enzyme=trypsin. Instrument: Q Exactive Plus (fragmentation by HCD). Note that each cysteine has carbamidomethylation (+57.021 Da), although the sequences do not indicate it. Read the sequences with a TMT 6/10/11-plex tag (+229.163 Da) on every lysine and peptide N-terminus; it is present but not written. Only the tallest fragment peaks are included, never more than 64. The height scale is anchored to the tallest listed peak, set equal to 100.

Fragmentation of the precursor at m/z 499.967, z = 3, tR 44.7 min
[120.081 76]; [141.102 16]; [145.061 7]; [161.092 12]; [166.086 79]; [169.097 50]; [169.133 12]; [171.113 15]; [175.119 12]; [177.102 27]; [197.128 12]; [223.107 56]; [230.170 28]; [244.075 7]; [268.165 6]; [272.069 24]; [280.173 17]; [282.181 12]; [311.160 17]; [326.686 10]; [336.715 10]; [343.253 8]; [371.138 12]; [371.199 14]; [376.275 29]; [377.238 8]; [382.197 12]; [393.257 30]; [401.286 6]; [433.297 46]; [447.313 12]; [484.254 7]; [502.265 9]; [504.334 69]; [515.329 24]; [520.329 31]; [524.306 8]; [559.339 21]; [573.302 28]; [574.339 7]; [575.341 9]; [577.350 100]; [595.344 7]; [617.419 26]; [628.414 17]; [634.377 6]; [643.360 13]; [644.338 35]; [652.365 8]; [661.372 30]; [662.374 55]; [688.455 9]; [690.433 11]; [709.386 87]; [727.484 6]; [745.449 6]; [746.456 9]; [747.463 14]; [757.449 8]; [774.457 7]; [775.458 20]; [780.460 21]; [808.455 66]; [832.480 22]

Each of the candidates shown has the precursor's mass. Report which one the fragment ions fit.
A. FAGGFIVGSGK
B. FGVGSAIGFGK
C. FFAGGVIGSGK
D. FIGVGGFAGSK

Option C.

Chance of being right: 99%
Peak annotations: 376.28 = y1, 433.30 = y2, 520.33 = y3, 577.35 = y4, 690.43 = y5, 377.24 = b1, 524.31 = b2, 595.34 = b3, 652.37 = b4, 709.39 = b5, 808.46 = b6, 559.34 = y4-H2O, 280.17 = y4-H2O^2+, 336.72 = y5-H2O^2+, 780.46 = a6, 120.08 = immonium F, 230.17 = intact tag